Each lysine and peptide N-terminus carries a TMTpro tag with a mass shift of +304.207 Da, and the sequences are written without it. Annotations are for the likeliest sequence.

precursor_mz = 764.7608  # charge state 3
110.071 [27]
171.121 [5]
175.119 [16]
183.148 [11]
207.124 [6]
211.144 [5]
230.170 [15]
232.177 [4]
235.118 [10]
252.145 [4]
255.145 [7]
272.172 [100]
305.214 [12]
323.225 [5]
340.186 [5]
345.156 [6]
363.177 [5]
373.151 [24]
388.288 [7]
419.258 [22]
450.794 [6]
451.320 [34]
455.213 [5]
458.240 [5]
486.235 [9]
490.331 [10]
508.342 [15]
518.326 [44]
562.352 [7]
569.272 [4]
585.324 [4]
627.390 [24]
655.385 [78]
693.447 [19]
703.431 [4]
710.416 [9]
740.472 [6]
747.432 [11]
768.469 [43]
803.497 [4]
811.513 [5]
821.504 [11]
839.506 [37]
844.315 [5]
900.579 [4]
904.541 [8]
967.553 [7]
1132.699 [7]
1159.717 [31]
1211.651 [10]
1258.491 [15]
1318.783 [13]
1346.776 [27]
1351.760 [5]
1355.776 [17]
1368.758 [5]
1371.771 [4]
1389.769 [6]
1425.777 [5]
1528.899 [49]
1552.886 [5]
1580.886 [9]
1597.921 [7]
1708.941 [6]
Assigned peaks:
451.320: y1 +K
693.447: y3 +LE
821.504: y4 +Q
419.258: b1 +N
518.326: b2 +V
655.385: b3 +H
768.469: b4 +L
839.506: b5 +A
1211.651: b8 +PGW[Dioxidation]
562.352: y2-H2O
803.497: y4-H2O
904.541: y5-CH4SO
1389.769: y9-CH4SO
490.331: a2
627.390: a3
740.472: a4
811.513: a5
373.151: int. PGW[Dioxidation]
486.235: int. PGW[Dioxidation]L
110.071: immonium H
305.214: intact tag
Peptide call: NVHLAPGW[Dioxidation]LM[Oxidation]QLEK
Probability: 0.75
Other candidates: NVHLAP[Oxidation]GW[Dioxidation]LMQLEK (prob. 0.10)
Positional isomers that this scan does not fully resolve.
Protein match: Cytoplasmic dynein 1 heavy chain 1 (Dync1h1, Q9JHU4)
Protein positions: 4096-4109
Neutral mass: 2291.261 Da

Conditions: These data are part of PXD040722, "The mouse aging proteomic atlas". The biological source of the sample is Mus musculus. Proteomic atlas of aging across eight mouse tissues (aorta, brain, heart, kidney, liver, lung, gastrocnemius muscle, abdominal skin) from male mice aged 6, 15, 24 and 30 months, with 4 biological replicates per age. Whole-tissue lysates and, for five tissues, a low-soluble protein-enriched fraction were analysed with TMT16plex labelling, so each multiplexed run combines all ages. Experimental condition: strain: C57BL/6J; genotype: wild type; mixed in run: ages 6, 15, 24 and 30 months. Enzymatic digestion was performed using trypsin. Instrument for these spectra: Orbitrap Fusion Lumos.